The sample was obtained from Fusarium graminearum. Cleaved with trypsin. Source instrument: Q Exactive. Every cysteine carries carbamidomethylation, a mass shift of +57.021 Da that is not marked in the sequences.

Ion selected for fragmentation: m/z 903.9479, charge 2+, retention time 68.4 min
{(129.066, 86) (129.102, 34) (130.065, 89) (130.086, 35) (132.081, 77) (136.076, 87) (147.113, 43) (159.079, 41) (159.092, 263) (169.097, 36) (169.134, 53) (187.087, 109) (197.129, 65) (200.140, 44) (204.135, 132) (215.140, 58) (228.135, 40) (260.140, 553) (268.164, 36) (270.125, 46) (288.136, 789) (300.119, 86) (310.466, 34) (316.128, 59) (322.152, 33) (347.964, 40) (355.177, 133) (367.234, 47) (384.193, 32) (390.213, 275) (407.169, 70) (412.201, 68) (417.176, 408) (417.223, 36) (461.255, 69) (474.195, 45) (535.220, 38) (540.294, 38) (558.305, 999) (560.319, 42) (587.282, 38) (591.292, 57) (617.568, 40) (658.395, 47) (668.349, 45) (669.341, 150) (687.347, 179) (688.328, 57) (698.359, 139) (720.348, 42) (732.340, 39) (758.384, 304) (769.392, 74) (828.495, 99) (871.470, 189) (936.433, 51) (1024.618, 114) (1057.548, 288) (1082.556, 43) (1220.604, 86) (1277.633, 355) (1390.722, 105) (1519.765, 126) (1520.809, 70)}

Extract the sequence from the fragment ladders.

The precursor ion (m/z 903.9479, charge 2+) has a neutral mass of 1805.881 Da.

y ladder as read from the C-terminus, with water plus a proton (19.018) as the base:
y1 147.113: +128.095 = K
y2 204.135: +57.022 = G
y3 390.213: +186.078 = W
y4 461.255: +71.042 = A
y5 558.305: +97.050 = P
y6 687.347: +129.042 = E
y7 758.384: +71.037 = A
y8 871.470: +113.086 = L/I
y9 1057.548: +186.078 = W
y10 1220.604: +163.056 = Y
y11 1277.633: +57.029 = G
y12 1390.722: +113.089 = L/I
y13 1519.765: +129.043 = E
Gap from the last y ion to MH+: 287.12 = possibly M + R, or T + W (order not shown)

b ladder from the N-terminus, baseline proton = 1.007:
b2 288.136: +287.129 = possibly M + R, or T + W (order not shown)
b3 417.176: +129.040 = E
b5 587.282: +170.106 = possibly A + V, or G + L/I (order not shown)
b7 936.433: +349.151 = possibly W + Y (order not shown)

Sequence with mass gaps: <gap 287.129>ELGYWLAEPAWGK. L stands for leucine or isoleucine, which have the same mass.

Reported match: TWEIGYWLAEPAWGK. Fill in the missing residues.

TW weighs 287.127, for the gap of 287.129.
Whole peptide: calculated 1805.878 Da, measured 1805.881.

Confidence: high, 99%
Peak identities: y5 at 558.305; b2 at 288.136; a2 at 260.140; b3 at 417.176; y11 at 1277.633; y7 at 758.384; y9 at 1057.548; y3 at 390.213; imm W at 159.092; y8 at 871.470; y6 at 687.347; y6-H2O at 669.341; int. PAW at 355.177; y2 at 204.135; y13 at 1519.765; y12 at 1390.722; imm Y at 136.076; y10 at 1220.604; int. GYW at 407.169; y4 at 461.255; int. PAWG at 412.201; int. WE at 316.128; b7 at 936.433; b2-H2O at 270.125; y1 at 147.113; b6-H2O at 732.340; b5 at 587.282; int. PA at 169.097; y1-NH3 at 130.086; y1-H2O at 129.102